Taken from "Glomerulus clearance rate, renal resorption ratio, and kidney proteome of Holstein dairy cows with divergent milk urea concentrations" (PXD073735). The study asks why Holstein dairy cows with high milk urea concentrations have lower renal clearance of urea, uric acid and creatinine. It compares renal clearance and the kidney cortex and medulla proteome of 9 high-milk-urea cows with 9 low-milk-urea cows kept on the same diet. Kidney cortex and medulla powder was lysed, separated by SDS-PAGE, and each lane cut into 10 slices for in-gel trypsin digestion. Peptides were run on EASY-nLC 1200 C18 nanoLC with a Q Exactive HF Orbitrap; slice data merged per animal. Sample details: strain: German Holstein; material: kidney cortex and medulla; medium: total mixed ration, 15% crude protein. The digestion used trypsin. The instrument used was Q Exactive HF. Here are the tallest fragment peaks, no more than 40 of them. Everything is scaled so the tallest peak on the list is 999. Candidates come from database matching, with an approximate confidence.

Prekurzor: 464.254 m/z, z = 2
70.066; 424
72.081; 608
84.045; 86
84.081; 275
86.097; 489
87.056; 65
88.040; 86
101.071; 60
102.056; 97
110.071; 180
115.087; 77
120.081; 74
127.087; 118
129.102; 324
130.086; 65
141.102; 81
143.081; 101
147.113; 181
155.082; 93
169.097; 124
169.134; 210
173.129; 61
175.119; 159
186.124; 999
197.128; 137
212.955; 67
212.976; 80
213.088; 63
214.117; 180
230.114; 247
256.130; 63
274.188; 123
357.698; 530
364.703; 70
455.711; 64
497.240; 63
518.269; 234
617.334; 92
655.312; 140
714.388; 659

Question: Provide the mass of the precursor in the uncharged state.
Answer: Using (m/z − 1.00728) × 2, the mass is 926.493 Da.

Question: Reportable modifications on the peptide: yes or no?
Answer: The answer is no.

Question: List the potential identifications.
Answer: NVPVQTNR
Conf.: confident
Alternative assignments: none

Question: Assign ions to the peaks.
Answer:
186.124 → a2
714.388 → y6
72.081 → V immonium
357.698 → y6(2+)
70.066 → P immonium
230.114 → int(QT)
518.269 → y4
169.134 → int(VP-CO)
214.117 → b2
175.119 → y1
197.128 → int(VP)
617.334 → y5
84.045 → Q-NH3 immonium
87.056 → a1
101.071 → Q immonium

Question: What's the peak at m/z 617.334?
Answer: m/z 617.334 represents y5, namely the last 5 residues (VQTNR), charge 1+.

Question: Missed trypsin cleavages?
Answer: Zero.

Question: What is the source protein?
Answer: ADAM metallopeptidase domain 9 (ADAM9, A0ABI0NXJ6), residues 792 to 799.